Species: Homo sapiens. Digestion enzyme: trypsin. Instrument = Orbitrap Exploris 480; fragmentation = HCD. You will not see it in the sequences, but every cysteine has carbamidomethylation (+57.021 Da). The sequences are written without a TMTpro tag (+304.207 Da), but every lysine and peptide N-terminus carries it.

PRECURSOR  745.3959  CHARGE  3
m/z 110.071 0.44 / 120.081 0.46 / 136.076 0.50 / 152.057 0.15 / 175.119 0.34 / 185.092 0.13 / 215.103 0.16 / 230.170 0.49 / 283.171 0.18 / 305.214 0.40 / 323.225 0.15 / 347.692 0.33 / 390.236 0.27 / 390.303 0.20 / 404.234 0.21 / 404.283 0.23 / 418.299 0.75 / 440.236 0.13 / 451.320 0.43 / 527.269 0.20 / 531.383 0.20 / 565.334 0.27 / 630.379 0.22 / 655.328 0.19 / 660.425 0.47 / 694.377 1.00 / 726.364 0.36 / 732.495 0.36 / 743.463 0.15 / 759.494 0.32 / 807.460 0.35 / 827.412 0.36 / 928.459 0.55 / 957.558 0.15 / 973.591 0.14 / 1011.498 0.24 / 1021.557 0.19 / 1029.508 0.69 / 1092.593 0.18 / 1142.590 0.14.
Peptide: IM(+15.99)EIVDAITTTAQSHQR, probability 0.99
Modified residues: oxidation on M2
Elemental formula: C88[13C]7H161N25[15N]2O32S
Protein's organism: Homo sapiens
Residues whose order the peaks leave open: V5-D6, H15-Q16
Ions assigned:
110.071: imm(H)
175.119: y1
215.103: VD internal
305.214: intact tag
390.303: a1
418.299: b1
440.236: y3
527.269: y4
565.334: b2
630.379: b3-CH4SO
655.328: y5
694.377: b3
726.364: y6
743.463: b4-CH4SO
807.460: b4
827.412: y7
928.459: y8
957.558: b6-CH4SO
1011.498: y9-H2O
1021.557: b6
1029.508: y9
1092.593: b7
1142.590: y10